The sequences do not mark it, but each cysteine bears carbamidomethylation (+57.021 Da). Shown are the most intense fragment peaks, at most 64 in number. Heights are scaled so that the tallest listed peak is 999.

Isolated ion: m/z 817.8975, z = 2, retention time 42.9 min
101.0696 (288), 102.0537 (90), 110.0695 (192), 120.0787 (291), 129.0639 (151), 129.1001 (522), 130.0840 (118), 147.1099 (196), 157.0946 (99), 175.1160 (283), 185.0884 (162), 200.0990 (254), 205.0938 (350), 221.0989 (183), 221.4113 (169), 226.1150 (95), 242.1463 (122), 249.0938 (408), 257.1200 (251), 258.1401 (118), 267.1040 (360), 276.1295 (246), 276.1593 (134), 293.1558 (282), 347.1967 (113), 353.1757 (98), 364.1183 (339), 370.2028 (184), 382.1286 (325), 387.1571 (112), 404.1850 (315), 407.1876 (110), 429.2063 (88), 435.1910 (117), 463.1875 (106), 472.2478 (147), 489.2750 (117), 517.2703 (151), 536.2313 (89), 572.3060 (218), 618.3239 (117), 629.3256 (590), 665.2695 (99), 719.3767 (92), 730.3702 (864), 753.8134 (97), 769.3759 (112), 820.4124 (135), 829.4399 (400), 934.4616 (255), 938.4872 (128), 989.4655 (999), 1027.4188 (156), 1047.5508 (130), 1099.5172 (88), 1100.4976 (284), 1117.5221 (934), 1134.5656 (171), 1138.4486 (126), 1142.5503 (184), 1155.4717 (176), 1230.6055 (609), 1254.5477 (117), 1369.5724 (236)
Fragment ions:
mz,ion
175.1160,y1 +R
276.1593,y2 +T
347.1967,y3 +A
572.3060,y5 +PQ
629.3256,y6 +G
730.3702,y7 +T
829.4399,y8 +V
989.4655,y9 +C
1117.5221,y10 +Q
1230.6055,y11 +L
205.0938,b2 +FG
276.1295,b3 +A
404.1850,b4 +Q
517.2703,b5 +L
1099.5172,y10-H2O
1100.4976,y10-NH3
387.1571,b4-NH3
489.2750,a5
129.0639,internal GA
200.0990,internal AQ
226.1150,internal PQ
242.1463,internal QL
257.1200,internal GAQ
258.1401,internal VTG
370.2028,internal QLQ
101.0696,imm(Q)
120.0787,imm(F)
Candidate sequences:
  FGAQLQCVTGPQATR as its M+1 isotope [90%]
Cleavages seen: 12 of 14
Protein: Plexin-B2 (PLXNB2, O15031)
Protein's organism: Homo sapiens
Measured neutral mass: 1633.780 Da (M+1 peak)
Order taken from the database: F1-G2, P11-Q12

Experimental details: The analysed material came from Homo sapiens. Experimental condition: material: liver tissue; method: LC-MS/MS, Q Exactive HF. The digest was prepared with trypsin. Precursor fragmentation: HCD.